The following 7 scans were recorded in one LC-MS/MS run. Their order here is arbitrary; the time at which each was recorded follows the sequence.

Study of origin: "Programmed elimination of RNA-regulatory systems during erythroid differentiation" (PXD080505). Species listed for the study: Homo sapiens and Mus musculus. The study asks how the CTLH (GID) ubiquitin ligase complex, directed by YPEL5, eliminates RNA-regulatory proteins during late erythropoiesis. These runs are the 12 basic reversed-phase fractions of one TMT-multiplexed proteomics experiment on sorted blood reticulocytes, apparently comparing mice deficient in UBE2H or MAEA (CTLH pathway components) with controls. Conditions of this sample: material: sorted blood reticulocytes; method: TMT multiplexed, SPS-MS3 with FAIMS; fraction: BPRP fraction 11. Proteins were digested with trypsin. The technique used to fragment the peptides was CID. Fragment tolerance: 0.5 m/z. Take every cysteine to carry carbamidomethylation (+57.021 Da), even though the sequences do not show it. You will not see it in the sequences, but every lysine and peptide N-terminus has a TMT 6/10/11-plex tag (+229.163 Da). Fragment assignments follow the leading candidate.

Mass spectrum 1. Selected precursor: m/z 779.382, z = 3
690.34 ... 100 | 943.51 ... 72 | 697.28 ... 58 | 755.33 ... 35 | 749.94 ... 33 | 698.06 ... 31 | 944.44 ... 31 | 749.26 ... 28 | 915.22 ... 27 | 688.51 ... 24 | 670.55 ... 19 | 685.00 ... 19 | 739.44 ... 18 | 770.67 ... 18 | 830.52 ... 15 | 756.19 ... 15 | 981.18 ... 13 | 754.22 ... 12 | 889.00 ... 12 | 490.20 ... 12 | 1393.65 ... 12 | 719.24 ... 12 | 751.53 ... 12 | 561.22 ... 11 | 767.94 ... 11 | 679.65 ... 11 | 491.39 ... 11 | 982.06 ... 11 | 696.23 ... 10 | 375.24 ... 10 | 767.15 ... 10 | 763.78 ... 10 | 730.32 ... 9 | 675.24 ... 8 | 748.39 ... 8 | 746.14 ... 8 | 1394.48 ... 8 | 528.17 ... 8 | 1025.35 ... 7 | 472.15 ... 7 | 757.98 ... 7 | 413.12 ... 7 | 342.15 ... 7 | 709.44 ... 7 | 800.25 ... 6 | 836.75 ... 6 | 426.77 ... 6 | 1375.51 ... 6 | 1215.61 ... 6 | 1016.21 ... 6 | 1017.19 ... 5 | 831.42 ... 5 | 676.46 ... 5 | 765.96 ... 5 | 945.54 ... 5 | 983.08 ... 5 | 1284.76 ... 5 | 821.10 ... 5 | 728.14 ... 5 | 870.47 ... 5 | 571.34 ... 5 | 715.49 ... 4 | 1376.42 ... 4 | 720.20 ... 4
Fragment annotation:
- 375.24: y3 +SLR
- 490.20: y4 +D
- 561.22: y5 +A
- 719.24: y7 +GT
- 1393.65: y13
- 697.28: y13++
- 754.22: y14++ +I
- 571.34: b3 +LDI
- 670.55: b4 +V
- 830.52: b5 +C
- 943.51: b6 +I
- 1284.76: b9 +PDE
- 1375.51: y13-H2O
- 981.18: y9 or b16++
- 720.20: y7 13C
- 831.42: b5 13C
- 944.44: b6 13C
- 1376.42: y13-H2O 13C
- 1394.48: y13 13C
Assignment: LDIVCIPDEADM[+15.9949]GTADSLR
Confidence: confident
RT: 76.1 min

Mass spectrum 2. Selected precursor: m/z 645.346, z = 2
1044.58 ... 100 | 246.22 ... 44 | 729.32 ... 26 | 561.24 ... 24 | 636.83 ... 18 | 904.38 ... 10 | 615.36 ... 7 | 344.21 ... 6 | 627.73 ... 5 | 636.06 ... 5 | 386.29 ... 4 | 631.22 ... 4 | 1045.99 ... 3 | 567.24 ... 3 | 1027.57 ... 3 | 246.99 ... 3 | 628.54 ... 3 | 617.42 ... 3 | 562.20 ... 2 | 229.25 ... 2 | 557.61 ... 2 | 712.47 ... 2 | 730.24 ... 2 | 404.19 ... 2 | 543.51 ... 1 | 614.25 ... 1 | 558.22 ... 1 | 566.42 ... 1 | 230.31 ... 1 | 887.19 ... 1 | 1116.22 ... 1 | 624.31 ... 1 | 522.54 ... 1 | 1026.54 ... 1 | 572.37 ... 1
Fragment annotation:
- 246.22: y2 +AR
- 561.24: y5 +SLD
- 904.38: y8 +PMD
- 386.29: b1 +R
- 729.32: b4 +PMD
- 1044.58: b7 +SLD
- 344.21: y3-NH3
- 1026.54: b7-H2O
- 1027.57: b7-NH3
- 562.20: y5 13C
- 730.24: b4 13C
Assignment: RPMDSLDAR
Confidence: confident
RT: 12.1 min

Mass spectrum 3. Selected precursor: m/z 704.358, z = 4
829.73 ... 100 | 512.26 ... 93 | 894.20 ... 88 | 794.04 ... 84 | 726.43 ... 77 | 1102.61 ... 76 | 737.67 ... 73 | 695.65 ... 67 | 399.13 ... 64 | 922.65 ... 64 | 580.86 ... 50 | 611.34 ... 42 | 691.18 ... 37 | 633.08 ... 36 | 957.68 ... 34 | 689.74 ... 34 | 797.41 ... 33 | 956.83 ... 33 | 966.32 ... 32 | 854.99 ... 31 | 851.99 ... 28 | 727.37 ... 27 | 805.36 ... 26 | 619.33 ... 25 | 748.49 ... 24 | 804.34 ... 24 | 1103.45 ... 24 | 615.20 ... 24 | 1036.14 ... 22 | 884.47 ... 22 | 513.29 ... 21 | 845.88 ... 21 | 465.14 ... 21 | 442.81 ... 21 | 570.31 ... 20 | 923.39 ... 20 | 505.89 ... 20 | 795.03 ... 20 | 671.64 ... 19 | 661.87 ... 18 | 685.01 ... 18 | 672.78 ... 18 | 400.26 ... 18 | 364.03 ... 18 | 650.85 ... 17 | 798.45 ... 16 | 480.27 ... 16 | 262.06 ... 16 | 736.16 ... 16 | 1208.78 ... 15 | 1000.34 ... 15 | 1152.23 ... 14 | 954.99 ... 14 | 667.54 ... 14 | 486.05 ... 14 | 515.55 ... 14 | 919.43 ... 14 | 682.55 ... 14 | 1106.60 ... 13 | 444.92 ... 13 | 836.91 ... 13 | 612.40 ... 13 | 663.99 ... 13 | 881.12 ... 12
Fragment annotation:
- 262.06: y2 +SR
- 399.13: y3 +H
- 512.26: y4 +L
- 611.34: y5 +V
- 726.43: y6 +D
- 797.41: y7 +A
- 884.47: y8 +S
- 442.81: y8++
- 671.64: y13++
- 736.16: y14++ +E
- 804.34: y15++ +H
- 854.99: y16++ +T
- 919.43: y17++ +E
- 954.99: y18++ +A
- 689.74: y20+++ +GT
- 619.33: b3 +YLL
- 748.49: b4 +E
- 805.36: b5 +G
- 1106.60: b8 +TAE
- 737.67: b11++ +THE
- 794.04: b12++ +L
- 829.73: b13++ +A
- 894.20: b14++ +E
- 922.65: b15++ +G
- 966.32: b16++ +S
- 1102.61: b19++ +SAD
- 1152.23: b20++ +V
- 1208.78: b21++ +L
- 851.99: b22+++ +H
- 1036.14: b18-H2O++
- 400.26: y3 13C
- 513.29: y4 13C
- 612.40: y5 13C
- 727.37: y6 13C
- 798.45: y7 13C
Assignment: YLLEGTAETHELAEGSSADVLHSR
Confidence: confident
RT: 56.3 min

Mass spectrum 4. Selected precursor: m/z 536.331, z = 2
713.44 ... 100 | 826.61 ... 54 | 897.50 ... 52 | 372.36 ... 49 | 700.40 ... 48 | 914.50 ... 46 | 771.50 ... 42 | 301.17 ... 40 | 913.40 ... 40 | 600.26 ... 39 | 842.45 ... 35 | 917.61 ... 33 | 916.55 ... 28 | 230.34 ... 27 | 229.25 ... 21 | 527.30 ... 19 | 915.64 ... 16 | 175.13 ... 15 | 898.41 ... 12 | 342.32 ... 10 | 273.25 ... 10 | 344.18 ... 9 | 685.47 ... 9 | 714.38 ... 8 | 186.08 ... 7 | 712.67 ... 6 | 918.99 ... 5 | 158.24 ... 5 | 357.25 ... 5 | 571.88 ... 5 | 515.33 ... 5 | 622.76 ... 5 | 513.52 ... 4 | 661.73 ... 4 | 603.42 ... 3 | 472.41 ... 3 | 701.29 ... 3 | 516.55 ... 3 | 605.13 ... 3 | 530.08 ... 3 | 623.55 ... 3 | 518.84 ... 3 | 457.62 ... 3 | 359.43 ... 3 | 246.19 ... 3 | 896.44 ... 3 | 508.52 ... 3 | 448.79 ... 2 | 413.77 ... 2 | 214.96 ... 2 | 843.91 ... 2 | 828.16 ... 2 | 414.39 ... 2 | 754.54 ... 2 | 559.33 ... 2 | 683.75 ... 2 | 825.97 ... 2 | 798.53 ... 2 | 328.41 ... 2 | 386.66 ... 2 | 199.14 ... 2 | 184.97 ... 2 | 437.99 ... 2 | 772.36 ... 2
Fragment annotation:
- 175.13: y1 +R
- 246.19: y2 +A
- 472.41: y4 +LI
- 603.42: y5 +M
- 700.40: y6 +P
- 771.50: y7 +A
- 301.17: b1 +A
- 372.36: b2 +A
- 600.26: b4 +PM
- 713.44: b5 +L
- 826.61: b6 +I
- 897.50: b7 +A
- 273.25: a1
- 344.18: a2
- 685.47: a5
- 342.32: y3-NH3 or y6-NH3++
- 527.30: prec-H2O++
- 701.29: y6 13C
- 714.38: b5 13C
- 772.36: y7 13C
- 898.41: b7 13C
Assignment: AAPMLIAR
Confidence: confident
RT: 34.4 min

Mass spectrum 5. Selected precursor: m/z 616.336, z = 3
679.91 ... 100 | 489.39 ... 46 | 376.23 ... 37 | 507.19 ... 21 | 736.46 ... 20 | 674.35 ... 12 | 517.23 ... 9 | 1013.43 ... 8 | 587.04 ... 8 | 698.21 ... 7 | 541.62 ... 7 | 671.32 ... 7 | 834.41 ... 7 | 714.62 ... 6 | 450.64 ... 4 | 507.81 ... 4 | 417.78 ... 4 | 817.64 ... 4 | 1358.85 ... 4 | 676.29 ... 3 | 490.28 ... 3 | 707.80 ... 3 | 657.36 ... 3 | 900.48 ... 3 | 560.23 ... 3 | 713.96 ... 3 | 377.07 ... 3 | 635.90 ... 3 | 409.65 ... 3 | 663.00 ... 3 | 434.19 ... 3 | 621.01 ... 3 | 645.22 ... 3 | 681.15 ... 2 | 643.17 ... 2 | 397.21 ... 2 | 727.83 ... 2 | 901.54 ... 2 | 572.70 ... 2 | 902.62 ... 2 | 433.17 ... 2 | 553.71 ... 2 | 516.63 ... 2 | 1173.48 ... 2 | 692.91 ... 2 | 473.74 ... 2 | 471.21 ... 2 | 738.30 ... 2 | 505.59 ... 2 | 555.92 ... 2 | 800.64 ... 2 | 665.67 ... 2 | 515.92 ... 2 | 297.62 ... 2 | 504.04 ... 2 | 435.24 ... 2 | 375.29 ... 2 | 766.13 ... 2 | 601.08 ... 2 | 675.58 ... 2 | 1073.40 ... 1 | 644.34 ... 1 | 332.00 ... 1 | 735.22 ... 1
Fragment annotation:
- 376.23: y1 +K
- 489.39: y2 +L
- 560.23: y3 +A
- 674.35: y4 +N
- 834.41: y5 +C
- 417.78: y5++
- 900.48: b5
- 450.64: b5++
- 1013.43: b6 +L
- 507.19: b6++
- 1173.48: b7 +C
- 679.91: b9++ +NA
- 736.46: b10++ +L
- 657.36: y4-NH3
- 377.07: y1 13C
- 490.28: y2 13C
Assignment: SSYFWLCNALK
Confidence: confident
RT: 81.1 min

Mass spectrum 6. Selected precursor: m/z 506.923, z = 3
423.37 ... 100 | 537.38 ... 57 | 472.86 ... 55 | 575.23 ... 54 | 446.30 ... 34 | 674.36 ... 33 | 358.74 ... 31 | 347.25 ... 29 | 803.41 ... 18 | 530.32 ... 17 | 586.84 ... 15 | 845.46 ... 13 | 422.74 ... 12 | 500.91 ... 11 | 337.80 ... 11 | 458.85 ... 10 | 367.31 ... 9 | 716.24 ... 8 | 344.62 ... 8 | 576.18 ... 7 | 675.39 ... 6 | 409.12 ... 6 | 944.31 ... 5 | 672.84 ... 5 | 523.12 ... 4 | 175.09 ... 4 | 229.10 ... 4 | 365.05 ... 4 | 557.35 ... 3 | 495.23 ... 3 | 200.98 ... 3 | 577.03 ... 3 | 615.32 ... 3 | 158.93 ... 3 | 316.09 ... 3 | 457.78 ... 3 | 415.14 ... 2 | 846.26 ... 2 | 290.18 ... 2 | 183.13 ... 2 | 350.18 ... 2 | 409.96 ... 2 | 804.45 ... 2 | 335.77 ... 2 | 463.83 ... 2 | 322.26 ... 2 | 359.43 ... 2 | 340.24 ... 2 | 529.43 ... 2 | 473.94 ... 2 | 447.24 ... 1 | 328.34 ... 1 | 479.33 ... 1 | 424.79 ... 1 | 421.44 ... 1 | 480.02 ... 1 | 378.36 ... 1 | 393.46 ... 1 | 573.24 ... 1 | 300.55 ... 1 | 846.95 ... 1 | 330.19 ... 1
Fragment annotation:
- 175.09: y1 +R
- 290.18: y2 +D
- 347.25: y3 +G
- 446.30: y4 +V
- 575.23: y5 +E
- 674.36: y6 +V
- 337.80: y6++
- 803.41: y7 +E
- 495.23: y8++ +W
- 367.31: b1 +H
- 530.32: b2 +Y
- 358.74: b3++ +W
- 845.46: b4 +E
- 423.37: b4++
- 472.86: b5++ +V
- 537.38: b6++ +E
- 586.84: b7++ +V
- 615.32: b8++ +G
- 672.84: b9++ +D
- 500.91: prec-H2O+++
- 447.24: y4 13C
- 576.18: y5 13C
- 675.39: y6 13C
- 804.45: y7 13C
- 846.26: b4 13C
Assignment: HYWEVEVGDR
Confidence: confident
RT: 29.6 min

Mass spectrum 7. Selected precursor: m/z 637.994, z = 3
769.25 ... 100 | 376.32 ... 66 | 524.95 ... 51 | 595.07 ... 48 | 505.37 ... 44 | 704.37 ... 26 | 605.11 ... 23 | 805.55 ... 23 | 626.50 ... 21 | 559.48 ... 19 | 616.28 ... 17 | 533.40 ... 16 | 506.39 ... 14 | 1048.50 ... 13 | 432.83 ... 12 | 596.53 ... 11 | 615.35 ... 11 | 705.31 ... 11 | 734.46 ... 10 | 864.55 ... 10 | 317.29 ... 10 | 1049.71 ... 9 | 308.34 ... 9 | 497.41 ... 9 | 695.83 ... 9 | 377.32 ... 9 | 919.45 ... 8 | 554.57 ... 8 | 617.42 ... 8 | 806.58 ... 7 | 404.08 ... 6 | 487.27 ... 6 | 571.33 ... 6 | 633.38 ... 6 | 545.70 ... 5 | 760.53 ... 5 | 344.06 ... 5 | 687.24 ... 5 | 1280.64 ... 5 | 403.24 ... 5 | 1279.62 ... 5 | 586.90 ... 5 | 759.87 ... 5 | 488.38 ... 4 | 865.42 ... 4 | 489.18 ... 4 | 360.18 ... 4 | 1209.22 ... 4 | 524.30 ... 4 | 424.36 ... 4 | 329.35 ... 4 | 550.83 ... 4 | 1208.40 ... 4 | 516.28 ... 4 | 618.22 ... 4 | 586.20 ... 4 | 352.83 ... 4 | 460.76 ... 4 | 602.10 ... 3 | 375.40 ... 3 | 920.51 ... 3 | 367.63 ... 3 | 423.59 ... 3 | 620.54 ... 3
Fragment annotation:
- 376.32: y1 +K
- 505.37: y2 +E
- 633.38: y3 +Q
- 317.29: y3++
- 352.83: y4++ +A
- 864.55: y5 +C
- 432.83: y5++
- 497.41: y6++ +E
- 329.35: b1 +V
- 571.33: b3 +NQ
- 734.46: b4 +Y
- 805.55: b5 +A
- 919.45: b6 +N
- 1048.50: b7 +E
- 524.95: b7++
- 605.11: b8++ +C
- 1279.62: b9 +A
- 769.25: b11++ +QE
- 487.27: y2-H2O
- 615.35: y3-H2O
- 616.28: y3-NH3
- 704.37: y4 or b10++
- 377.32: y1 13C
- 506.39: y2 13C
- 617.42: y3-NH3 13C
- 806.58: b5 13C
- 865.42: y5 13C
- 920.51: b6 13C
Assignment: VNQYANECAQEK
Confidence: confident
RT: 15.8 min